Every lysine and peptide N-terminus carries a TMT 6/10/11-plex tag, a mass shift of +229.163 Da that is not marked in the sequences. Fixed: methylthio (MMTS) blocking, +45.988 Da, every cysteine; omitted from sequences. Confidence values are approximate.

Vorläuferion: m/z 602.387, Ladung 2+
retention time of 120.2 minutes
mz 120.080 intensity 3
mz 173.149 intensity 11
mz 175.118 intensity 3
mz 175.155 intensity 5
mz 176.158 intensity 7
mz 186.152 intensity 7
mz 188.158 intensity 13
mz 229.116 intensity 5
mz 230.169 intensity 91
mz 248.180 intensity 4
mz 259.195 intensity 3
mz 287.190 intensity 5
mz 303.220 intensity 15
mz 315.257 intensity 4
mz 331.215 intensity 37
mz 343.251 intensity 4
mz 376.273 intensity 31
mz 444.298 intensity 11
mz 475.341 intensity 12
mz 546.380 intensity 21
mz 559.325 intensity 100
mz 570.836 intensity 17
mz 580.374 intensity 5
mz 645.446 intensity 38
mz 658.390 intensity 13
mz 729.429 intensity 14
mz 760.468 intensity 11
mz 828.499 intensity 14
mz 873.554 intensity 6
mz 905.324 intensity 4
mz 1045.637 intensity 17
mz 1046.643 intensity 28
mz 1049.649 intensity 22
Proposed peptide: TLDVAVK, secure, 99%
Modified residues: only the fixed ones
Formula: C49[13C]8H100N10[15N]2O15
Monoisotopic mass: 1202.7640 Da
Neutral mass: 1202.759 Da
Order not shown by the fragments: none
Assignments:
int(LD): 229.116
intact tag: 230.169
a1: 303.220
b1: 331.215
y1: 376.273
b2: 444.298
y2: 475.341
y3: 546.380
b3: 559.325
y4: 645.446
b4: 658.390
b5: 729.429
y5: 760.468
b6: 828.499
y6: 873.554

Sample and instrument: Species listed for the study: Mus musculus and Rattus norvegicus. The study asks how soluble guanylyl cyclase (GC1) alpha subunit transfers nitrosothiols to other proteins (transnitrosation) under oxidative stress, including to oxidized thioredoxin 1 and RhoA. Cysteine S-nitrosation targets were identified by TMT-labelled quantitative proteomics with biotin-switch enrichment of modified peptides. The proteins were cleaved with trypsin. The spectra were recorded on Q Exactive HF.